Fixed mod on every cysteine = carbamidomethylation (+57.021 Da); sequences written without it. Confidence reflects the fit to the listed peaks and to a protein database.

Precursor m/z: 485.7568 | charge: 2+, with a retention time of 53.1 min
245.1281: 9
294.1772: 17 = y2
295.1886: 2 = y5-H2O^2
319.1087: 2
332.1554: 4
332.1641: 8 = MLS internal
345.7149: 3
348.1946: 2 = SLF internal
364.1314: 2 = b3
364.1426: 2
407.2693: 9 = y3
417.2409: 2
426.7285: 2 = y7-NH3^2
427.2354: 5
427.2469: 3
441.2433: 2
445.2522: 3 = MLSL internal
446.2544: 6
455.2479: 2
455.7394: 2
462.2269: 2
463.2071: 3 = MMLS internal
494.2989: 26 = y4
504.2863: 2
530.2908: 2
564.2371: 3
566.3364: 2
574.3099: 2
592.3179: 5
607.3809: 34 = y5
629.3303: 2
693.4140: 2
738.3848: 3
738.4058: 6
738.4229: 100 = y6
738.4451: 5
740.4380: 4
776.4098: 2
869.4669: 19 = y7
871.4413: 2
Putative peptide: TMMLSLFK, probability 0.99
Calculated monoisotopic mass: 969.5027 Da | Species: Candidatus Lokiarchaeum | Stretches of unproven order: F7-K8

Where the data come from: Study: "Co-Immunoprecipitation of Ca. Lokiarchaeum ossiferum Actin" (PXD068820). The sample is from Candidatus Lokiarchaeum ossiferum. Sample conditions: material: formaldehyde-crosslinked cell lysate; treatment: anti-Lokiactin antibody pull-down; extract: immunoprecipitation, on-bead digest. Digestion protease: trypsin. The experiment used timsTOF HT as its mass spectrometer.